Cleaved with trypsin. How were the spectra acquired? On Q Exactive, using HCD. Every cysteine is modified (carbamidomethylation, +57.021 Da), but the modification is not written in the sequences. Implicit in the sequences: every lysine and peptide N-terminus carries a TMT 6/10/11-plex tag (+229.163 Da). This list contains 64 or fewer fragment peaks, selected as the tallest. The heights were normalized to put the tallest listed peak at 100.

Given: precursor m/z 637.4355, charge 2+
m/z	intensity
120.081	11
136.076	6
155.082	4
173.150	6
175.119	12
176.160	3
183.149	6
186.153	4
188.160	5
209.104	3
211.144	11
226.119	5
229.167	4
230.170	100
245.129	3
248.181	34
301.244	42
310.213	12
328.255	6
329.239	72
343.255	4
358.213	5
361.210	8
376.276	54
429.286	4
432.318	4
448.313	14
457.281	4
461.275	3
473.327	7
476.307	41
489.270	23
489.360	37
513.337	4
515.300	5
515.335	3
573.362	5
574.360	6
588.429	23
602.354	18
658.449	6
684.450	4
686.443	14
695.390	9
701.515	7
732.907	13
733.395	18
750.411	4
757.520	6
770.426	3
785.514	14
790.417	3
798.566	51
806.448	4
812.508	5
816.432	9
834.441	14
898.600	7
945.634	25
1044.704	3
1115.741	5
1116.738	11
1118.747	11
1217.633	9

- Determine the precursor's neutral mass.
  That works out to 1272.856 Da: (m/z − 1.00728) × 2.

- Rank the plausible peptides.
  VFPLVIK
Probability correct: 0.99

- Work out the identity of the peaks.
  - 376.276: y1
- 489.360: y2
- 588.429: y3
- 701.515: y4
- 798.566: y5
- 945.634: y6
- 329.239: b1
- 476.307: b2
- 573.362: b3
- 686.443: b4
- 785.514: b5
- 898.600: b6
- 301.244: a1
- 448.313: a2
- 658.449: a4
- 757.520: a5
- 183.149: int(PL-28)
- 211.144: int(PL)
- 245.129: int(FP)
- 310.213: int(PLV)
- 358.213: int(FPL)
- 457.281: int(FPLV)
- 120.081: imm. F
- 230.170: cleaved tag

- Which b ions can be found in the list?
  b1, b2, b3, b4, b5 and b6.

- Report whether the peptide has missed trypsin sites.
  None present.